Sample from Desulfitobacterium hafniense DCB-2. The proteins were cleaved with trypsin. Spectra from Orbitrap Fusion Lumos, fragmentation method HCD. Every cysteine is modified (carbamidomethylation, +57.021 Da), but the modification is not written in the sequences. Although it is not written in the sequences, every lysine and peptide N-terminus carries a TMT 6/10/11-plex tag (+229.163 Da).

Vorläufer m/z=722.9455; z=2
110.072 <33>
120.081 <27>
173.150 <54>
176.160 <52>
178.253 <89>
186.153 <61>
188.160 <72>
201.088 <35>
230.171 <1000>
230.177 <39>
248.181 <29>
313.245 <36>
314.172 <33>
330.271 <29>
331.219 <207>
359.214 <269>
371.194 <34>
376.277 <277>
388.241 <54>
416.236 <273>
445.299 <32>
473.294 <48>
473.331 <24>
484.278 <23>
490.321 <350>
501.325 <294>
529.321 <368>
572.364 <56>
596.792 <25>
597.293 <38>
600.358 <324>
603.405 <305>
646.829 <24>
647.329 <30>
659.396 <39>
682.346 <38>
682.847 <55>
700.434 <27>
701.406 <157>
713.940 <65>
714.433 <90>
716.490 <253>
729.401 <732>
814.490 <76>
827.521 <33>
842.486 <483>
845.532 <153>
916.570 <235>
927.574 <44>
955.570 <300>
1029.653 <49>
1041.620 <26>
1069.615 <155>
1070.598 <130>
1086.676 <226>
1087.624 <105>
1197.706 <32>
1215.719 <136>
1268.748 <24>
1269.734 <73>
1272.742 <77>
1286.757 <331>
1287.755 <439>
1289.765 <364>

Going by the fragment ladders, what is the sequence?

Precursor at m/z 722.9455 and 2+, hence neutral mass 1443.876 Da.

From the C-terminus, the y series, with water plus one proton (19.018) as its origin:
y1 376.277: +357.259 = K(+229.16)
y2 490.321: +114.044 = N
y3 603.405: +113.084 = L/I
y4 716.490: +113.085 = L/I
y5 845.532: +129.042 = E
y6 916.570: +71.038 = A
y7 1029.653: +113.083 = L/I
y8 1086.676: +57.023 = G
Between the last y ion and the whole peptide (MH+): 358.21 = a gap consistent with E, after taking off the terminal +229.16

b series, reading in from the N-terminus, initial value a proton (1.007):
b1 359.214: +358.207 = a gap consistent with E, after taking off the terminal +229.16
b2 416.236: +57.022 = G
b3 529.321: +113.085 = L/I
b4 600.358: +71.037 = A
b5 729.401: +129.043 = E
b6 842.486: +113.085 = L/I
b7 955.570: +113.084 = L/I
b8 1069.615: +114.045 = N
What is left from the last b ion to MH+ less water: 357.26 = K(+229.16)

These steps get as far as <gap 358.207>GLAELLNK, leaving the gaps open. Read L as L or I.

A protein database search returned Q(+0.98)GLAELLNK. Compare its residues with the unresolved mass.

358.207: (+229.16)-Q(+0.98), 358.206 by calculation
The peptide's calculated mass is 1443.870 Da.

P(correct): 99%
Explained peaks: 230.171 tag ion, 729.401 b5+, 842.486 b6+, 529.321 b3+, 490.321 y2+, 600.358 b4+, 603.405 y3+, 955.570 b7+, 501.325 a3+, 376.277 y1+, 416.236 b2+, 359.214 b1+, 716.490 y4+, 916.570 y6+, 1086.676 y8+, 331.219 a1+, 701.406 a5+, 1069.615 b8+, 845.532 y5+, 714.433 prec-NH3++, 814.490 a6+, 713.940 prec-H2O++, 572.364 a4+, 388.241 a2+, 1029.653 y7+, 473.294 y2-NH3+, 927.574 a7+, 201.088 internal AE, 371.194 internal GLAE, 314.172 internal LAE, 827.521 y5-H2O+, 1041.620 a8+